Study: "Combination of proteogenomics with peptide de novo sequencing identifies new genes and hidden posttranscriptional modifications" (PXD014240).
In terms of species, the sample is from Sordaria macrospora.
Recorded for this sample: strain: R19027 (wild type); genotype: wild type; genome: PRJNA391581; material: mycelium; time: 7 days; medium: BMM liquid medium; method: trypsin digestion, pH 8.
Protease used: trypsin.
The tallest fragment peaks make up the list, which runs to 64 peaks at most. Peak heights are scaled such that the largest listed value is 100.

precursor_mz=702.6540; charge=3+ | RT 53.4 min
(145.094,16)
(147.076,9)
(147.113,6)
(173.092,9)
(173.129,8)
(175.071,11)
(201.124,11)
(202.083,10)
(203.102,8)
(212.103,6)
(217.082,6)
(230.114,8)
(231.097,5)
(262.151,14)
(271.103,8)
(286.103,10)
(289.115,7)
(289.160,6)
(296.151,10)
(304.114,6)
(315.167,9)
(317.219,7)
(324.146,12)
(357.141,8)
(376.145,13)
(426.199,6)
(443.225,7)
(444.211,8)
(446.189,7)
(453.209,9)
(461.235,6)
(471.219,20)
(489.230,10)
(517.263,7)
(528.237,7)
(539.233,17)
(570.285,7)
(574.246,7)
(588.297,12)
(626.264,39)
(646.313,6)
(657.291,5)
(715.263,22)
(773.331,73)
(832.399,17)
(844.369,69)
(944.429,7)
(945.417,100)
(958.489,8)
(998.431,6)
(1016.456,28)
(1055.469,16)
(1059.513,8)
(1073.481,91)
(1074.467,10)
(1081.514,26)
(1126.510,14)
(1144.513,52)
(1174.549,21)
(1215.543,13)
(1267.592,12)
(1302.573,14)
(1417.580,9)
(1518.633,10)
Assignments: 147.11 = y1 +K, 317.22 = y3 +GL, 539.23 = y4 +C[+119.0041], 626.26 = y5 +S, 773.33 = y6 +F, 844.37 = y7 +A, 945.42 = y8 +T, 1016.46 = y9 +A, 1073.48 = y10 +G, 1144.51 = y11 +A, 1215.54 = y12 +A, 1302.57 = y13 +S, 175.07 = b2 +SS, 289.12 = b3 +N, 376.15 = b4 +S, 489.23 = b5 +L, 588.30 = b6 +V, 998.43 = y9-18, 1055.47 = y10-18, 528.24 = y10-18(2+), 1126.51 = y11-18, 271.10 = b3-18, 471.22 = b5-18, 570.29 = b6-18, 944.43 = b10-18, 147.08 = a2, 461.24 = a5, 173.09 = AT internal, 173.13 = SL-28 internal, 201.12 = SL internal, 202.08 = SN internal, 212.10 = SAA-18 internal, 217.08 = TD internal, 230.11 = SAA internal, 286.10 = TDS-18 internal, 304.11 = TDS internal, 315.17 = NSL internal
Peptide call: SSNSLVTDSAAGATAFSC[+119.0041]GLK (high)
Modified residues: cysteinylation on C18
Molecular formula: C85H140N24O34S2
Bond coverage: 17 of 20
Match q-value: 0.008
From protein: Alkaline phosphatase (SMACR_01952, A0A8S8ZLL2)
Location: 142-162
Organism: Sordaria macrospora
Measured neutral mass: 2104.940 Da
Residues the ladder does not order: T7-D8, G19-L20